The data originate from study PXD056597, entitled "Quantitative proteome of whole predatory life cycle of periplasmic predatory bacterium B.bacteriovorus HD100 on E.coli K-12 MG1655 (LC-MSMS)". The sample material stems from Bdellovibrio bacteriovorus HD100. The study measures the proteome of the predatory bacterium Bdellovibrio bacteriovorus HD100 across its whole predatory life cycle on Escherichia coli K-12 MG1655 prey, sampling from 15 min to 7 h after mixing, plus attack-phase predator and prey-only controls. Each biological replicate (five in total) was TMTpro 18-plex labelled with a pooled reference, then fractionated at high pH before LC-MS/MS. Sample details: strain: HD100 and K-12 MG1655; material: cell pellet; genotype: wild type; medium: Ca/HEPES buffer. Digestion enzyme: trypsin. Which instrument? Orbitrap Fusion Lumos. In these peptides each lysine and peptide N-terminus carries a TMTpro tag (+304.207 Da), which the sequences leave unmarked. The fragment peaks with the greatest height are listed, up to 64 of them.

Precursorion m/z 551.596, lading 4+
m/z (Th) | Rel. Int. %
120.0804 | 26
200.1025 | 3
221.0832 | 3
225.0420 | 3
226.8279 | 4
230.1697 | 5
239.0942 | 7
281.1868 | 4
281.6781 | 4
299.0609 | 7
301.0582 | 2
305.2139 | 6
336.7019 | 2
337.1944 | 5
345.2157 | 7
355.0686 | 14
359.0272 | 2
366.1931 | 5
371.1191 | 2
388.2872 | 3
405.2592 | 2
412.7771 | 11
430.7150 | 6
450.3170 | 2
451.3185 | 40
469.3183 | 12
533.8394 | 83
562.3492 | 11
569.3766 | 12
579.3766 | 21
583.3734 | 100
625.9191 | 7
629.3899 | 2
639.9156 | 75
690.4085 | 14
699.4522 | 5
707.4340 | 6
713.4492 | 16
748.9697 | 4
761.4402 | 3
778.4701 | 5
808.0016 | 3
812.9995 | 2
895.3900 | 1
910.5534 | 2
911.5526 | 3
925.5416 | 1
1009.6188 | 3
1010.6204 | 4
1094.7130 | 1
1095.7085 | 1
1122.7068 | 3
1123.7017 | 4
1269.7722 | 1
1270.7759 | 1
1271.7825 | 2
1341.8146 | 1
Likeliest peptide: SKLEVLFAQQK
Match confidence: 99%
PTMs: only the fixed ones
Monoisotopic mass: 2202.3558 Da
Matched intensity: 76%
Cleavages seen: 9 of 10
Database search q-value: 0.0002
Protein: Site-specific DNA inversion stimulation factor (fis, Q6MRN6)
Species: Bdellovibrio bacteriovorus
Order taken from the database: S1-K2
Peak assignments:
  120.0804 imm(F)
  200.1025 int AQ
  281.6781 y2-17^2
  305.2139 cleaved tag
  412.7771 b2^2
  451.3185 y1
  469.3183 b3^2
  533.8394 b4^2
  562.3492 y2-17
  579.3766 y2
  583.3734 b5^2
  639.9156 b6^2
  690.4085 y9^2
  707.4340 y3
  713.4492 b7^2
  748.9697 b8^2
  761.4402 y4-17
  778.4701 y4
  812.9995 b9^2
  925.5416 y5